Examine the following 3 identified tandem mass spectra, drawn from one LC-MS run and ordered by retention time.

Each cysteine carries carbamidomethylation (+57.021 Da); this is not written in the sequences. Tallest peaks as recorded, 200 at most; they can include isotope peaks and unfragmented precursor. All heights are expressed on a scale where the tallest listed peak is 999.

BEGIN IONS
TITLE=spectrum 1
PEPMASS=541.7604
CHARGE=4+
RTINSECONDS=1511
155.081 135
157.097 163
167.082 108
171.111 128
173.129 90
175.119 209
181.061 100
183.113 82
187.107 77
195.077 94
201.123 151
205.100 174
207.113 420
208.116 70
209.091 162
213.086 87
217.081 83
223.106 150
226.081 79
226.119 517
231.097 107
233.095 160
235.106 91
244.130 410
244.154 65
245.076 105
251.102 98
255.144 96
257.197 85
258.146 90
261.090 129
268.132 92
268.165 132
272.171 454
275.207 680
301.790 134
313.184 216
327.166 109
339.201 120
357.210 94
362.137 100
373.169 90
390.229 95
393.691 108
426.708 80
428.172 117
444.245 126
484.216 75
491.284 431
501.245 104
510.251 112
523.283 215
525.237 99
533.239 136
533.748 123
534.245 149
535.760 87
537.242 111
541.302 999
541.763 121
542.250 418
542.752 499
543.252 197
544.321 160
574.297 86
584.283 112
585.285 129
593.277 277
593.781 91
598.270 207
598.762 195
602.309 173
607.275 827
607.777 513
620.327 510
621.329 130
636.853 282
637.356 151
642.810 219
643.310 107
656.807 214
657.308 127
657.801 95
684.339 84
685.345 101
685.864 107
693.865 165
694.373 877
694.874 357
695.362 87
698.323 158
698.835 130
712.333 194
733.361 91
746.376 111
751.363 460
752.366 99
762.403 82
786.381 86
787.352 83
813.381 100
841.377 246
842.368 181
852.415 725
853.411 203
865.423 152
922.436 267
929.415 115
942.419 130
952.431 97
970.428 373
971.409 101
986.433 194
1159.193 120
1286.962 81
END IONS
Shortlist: {"DKEEQRPSNEVTMETDKK": 0.99}
Modified residues: none
Share of listed intensity explained: 37%
Bonds covered: 10 of 17
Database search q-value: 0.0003
Protein's organism: Mus musculus
Order taken from the database: D1-K2, E4-R6, P7-E10
Explained peaks: y3-17^2+ 187.107, b2-18 226.119, b2 244.130, y2-18 257.197, y2 275.207, int(TME) 362.137, b3 373.169, y3 390.229, b6^2+ 393.691, y7^2+ 426.708, y4 491.284, b9-18^2+ 533.748, b9-17^2+ 534.245, parent^4+ 541.763, int(EEQR) 543.252, b10-18^2+ 598.270, b10-17^2+ 598.762, y5-18 602.309, b10^2+ 607.275, b10^2+ 13C 607.777, y5 620.327, y5 13C 621.329, b11^2+ 656.807, b11^2+ 13C 657.308, b12-18^2+ 698.323, y6-18 733.361, y6 751.363, y6 13C 752.366, b6 786.381, y7 852.415, y7 13C 853.411, b7-18 865.423, b8-18 952.431

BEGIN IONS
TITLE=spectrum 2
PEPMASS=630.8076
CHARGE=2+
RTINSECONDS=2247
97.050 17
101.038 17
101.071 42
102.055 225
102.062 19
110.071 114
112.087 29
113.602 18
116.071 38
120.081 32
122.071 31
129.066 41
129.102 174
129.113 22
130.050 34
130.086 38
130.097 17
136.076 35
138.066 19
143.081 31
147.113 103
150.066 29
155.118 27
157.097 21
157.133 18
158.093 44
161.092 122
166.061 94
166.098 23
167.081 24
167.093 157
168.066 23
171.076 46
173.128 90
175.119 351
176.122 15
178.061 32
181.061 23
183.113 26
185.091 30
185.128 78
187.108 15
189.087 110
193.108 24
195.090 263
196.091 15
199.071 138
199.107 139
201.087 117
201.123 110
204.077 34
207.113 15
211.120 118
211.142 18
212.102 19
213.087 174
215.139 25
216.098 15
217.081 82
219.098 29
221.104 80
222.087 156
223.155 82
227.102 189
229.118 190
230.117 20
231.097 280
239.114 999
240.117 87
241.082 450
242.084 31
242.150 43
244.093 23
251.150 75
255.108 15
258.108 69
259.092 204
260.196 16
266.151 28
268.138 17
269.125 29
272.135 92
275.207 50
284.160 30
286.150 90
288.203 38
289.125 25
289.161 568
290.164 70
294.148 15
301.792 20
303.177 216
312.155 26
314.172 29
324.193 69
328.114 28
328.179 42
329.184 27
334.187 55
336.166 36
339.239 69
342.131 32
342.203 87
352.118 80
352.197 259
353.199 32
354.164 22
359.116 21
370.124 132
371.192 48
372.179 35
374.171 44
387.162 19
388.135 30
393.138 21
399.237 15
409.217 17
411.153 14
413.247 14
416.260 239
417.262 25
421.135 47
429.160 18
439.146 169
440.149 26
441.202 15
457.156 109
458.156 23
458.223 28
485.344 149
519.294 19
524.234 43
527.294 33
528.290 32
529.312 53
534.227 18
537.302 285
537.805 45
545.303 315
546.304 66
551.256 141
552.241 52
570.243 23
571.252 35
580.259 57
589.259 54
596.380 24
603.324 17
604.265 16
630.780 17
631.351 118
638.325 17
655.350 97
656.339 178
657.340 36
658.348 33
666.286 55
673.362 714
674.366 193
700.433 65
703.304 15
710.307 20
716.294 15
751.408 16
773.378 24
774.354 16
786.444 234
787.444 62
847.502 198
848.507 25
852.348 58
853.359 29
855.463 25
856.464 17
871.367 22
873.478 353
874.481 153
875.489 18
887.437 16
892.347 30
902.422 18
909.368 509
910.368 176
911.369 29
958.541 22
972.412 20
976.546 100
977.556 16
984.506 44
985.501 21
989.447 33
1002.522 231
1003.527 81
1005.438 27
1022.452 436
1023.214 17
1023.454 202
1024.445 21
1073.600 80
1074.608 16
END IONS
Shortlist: {"EEESIQEIQR": 0.99}
Modified residues: none
Share of listed intensity explained: 34%
Bonds covered: 8 of 9
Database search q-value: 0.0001
Protein's organism: Mus musculus
Order taken from the database: none
Explained peaks: immonium Q 101.071, a1 102.055, immonium R-17 112.087, immonium R 129.113, y1-17 158.093, y1 175.119, y1 13C 176.122, a2 231.097, b2-18 241.082, b2-18 13C 242.084, b2 259.092, y2-17 286.150, y2 303.177, y5-18^2+ 328.179, int(SIQ) 329.184, b3-18 370.124, int(IQE) 371.192, b3 388.135, y3-17 399.237, y3 416.260, y3 13C 417.262, b4-18 457.156, b4-18 13C 458.156, int(ESIQ) 458.223, y4-18 527.294, y4 545.303, y4 13C 546.304, b5-18 570.243, y5-18 655.350, y5-17 656.339, y5-17 13C 657.340, y5 673.362, y5 13C 674.366, y6 786.444, y6 13C 787.444, y7-18 855.463, y7-18 13C 856.464, y7 873.478, y7 13C 874.481, y7 13C2 875.489, y8-18 984.506, y8-18 13C 985.501, y8 1002.522, y8 13C 1003.527
Further peaks fit a co-eluting peptide: TSPEFSQPLKK, 2+, precursor 631.34. Ions: y1 147.113, b2 189.087, y2 275.207, y4 485.344, y6 700.433, y7 847.502, y8 976.546, y9 1073.600

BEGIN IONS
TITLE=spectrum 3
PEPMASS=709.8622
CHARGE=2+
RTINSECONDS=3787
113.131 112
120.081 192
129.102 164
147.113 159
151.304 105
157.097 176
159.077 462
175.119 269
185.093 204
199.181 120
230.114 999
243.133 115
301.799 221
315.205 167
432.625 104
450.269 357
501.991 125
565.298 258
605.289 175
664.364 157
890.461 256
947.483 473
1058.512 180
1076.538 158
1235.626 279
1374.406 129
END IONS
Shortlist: {"TGALEGPEVDGFVK": 0.99}
Modified residues: none
Share of listed intensity explained: 62%
Bonds covered: 8 of 13
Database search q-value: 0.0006
Order taken from the database: T1-G2, L4-E5, P7-E8, G11-V13
Explained peaks: immonium F 120.081, y1-18 129.102, y1 147.113, b2 159.077, b3 230.114, int(LE) 243.133, y4 450.269, y5 565.298, y6 664.364, y8 890.461, y9 947.483, y10-18 1058.512

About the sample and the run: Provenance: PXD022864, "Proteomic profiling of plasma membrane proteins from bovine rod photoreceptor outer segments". The study covers Bos taurus and Mus musculus. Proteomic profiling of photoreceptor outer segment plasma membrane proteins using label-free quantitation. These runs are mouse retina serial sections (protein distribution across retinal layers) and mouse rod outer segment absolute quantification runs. The sample: material: retina serial section; section number: 6. Proteins were cut into peptides with trypsin. The measurements used Q Exactive HF as the mass spectrometer and HCD for fragmentation.